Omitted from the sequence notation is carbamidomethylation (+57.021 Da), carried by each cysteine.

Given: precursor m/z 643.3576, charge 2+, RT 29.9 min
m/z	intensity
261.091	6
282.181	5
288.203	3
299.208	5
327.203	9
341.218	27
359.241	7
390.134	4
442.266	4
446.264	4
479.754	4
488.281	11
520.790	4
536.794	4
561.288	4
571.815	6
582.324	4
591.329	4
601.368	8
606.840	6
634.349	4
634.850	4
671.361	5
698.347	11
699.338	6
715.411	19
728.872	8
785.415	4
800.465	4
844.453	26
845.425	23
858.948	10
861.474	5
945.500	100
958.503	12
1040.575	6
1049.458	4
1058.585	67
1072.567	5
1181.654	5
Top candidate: NLLTENIEALR
Match confidence: 0.99
Competing matches: none
PTMs: none; Elemental formula: C55H96N16O19; Error: -2.4 ppm; Share of listed intensity explained: 64%; Backbone bonds with an ion: 8 of 10; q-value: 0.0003; Organism: Myxococcus xanthus
Peak labels:
288.203 → y2
341.218 → b3
359.241 → y3
442.266 → b4
488.281 → y4
520.790 → y9-H2O²⁺
601.368 → y5
634.349 → parent-H2O²⁺
634.850 → parent-NH3²⁺
715.411 → y6
844.453 → y7
945.500 → y8
1040.575 → y9-H2O
1058.585 → y9

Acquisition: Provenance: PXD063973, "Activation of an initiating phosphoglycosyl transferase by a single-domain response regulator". Sample from Myxococcus xanthus DK 1622. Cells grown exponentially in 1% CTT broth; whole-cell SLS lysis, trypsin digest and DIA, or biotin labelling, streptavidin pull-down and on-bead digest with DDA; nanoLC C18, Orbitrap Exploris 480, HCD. Experimental condition: strain: DK1622 background; material: cells. Protease: trypsin. The instrument in this experiment was Orbitrap Exploris 480; ions were fragmented by HCD.